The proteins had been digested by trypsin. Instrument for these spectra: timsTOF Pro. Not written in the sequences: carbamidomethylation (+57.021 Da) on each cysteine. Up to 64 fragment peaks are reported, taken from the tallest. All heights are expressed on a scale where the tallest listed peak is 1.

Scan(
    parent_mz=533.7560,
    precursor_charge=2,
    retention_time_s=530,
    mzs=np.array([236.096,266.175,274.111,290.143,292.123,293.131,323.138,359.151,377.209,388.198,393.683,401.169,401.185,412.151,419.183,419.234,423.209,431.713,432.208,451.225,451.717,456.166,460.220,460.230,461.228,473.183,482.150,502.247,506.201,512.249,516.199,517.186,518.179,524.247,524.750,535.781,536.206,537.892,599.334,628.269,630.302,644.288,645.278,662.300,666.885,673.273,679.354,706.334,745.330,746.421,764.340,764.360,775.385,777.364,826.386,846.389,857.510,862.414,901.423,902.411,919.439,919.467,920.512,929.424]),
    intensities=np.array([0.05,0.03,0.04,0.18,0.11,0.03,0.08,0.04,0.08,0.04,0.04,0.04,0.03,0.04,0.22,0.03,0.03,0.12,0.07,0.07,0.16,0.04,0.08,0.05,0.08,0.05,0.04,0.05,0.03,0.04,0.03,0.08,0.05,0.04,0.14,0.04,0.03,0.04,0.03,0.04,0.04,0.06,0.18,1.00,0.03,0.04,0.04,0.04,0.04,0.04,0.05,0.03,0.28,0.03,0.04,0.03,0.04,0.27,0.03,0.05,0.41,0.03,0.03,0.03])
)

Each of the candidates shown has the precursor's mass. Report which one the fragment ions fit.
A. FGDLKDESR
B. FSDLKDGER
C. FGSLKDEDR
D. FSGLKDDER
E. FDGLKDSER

C, that is, FGSLKDEDR.

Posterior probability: 0.99
Fragment annotation:
ion	m/z
b3-H2O	274.111
y2	290.143
b3	292.123
y5-NH3++	323.138
y6++	388.198
y3-H2O	401.169
y3	419.183
y7++	431.713
y8-H2O++	451.225
y8-NH3++	451.717
y8++	460.230
y4-H2O	516.199
y4-NH3	517.186
p-H2O++	524.750
y5-H2O	644.288
y5-NH3	645.278
y5	662.300
y6	775.385
b7	777.364
y7	862.414
y8-H2O	901.423
y8-NH3	902.411
y8	919.439